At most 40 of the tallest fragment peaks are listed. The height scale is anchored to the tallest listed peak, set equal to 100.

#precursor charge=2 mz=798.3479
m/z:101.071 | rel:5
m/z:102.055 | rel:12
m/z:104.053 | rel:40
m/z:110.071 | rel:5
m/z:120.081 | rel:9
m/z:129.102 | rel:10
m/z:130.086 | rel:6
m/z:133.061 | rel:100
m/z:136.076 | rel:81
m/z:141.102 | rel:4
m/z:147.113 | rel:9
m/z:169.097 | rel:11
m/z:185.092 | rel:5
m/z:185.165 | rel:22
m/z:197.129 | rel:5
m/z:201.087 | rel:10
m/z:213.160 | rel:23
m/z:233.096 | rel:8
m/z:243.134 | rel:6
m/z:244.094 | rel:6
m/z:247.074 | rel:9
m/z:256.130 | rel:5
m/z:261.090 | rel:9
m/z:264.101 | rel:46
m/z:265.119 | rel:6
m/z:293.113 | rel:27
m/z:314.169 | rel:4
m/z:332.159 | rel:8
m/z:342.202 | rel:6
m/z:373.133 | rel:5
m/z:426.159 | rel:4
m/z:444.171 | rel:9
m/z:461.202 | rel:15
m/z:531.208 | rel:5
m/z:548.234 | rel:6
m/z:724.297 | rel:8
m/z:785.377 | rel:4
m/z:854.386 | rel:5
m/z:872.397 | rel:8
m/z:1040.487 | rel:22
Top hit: VLEAN[Deamidated]GAESPAYEMN (0.90)
PTMs: deamidation on N5; Calculated mass: 1594.6821 Da; Matched intensity: 87%; Cleavages seen: 6 of 14; Species: Bacillus subtilis; Neutral mass: 1594.681 Da
Assigned peaks:
m/z:101.071 | rel:5 | label:none
m/z:102.055 | rel:12 | label:imm(E)
m/z:104.053 | rel:40 | label:imm(M)
m/z:110.071 | rel:5 | label:none
m/z:120.081 | rel:9 | label:none
m/z:129.102 | rel:10 | label:none
m/z:130.086 | rel:6 | label:none
m/z:133.061 | rel:100 | label:y(1)+
m/z:136.076 | rel:81 | label:imm(Y)
m/z:141.102 | rel:4 | label:int PA-CO
m/z:147.113 | rel:9 | label:none
m/z:169.097 | rel:11 | label:int PA
m/z:185.092 | rel:5 | label:int SP
m/z:185.165 | rel:22 | label:a(2)+
m/z:197.129 | rel:5 | label:none
m/z:201.087 | rel:10 | label:int EA
m/z:213.160 | rel:23 | label:b(2)+
m/z:233.096 | rel:8 | label:int EM-CO
m/z:243.134 | rel:6 | label:int LE
m/z:244.094 | rel:6 | label:int AN[Deamidated]G
m/z:247.074 | rel:9 | label:y(2)-NH3+
m/z:256.130 | rel:5 | label:int SPA
m/z:261.090 | rel:9 | label:int EM
m/z:264.101 | rel:46 | label:y(2)+
m/z:265.119 | rel:6 | label:int YE-CO
m/z:293.113 | rel:27 | label:int YE
m/z:314.169 | rel:4 | label:int LEA
m/z:332.159 | rel:8 | label:int PAY
m/z:342.202 | rel:6 | label:b(3)+
m/z:373.133 | rel:5 | label:int EAN[Deamidated]G
m/z:426.159 | rel:4 | label:none
m/z:444.171 | rel:9 | label:none
m/z:461.202 | rel:15 | label:int PAYE
m/z:531.208 | rel:5 | label:none
m/z:548.234 | rel:6 | label:none
m/z:724.297 | rel:8 | label:y(6)+
m/z:785.377 | rel:4 | label:none
m/z:854.386 | rel:5 | label:b(9)-H2O+
m/z:872.397 | rel:8 | label:b(9)+
m/z:1040.487 | rel:22 | label:b(11)+

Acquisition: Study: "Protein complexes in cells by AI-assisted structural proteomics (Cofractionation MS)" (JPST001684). The specimen is from Bacillus subtilis subsp. subtilis str. 168. The sample: strain: 168. Cleavage enzyme: trypsin. Spectra from Q Exactive.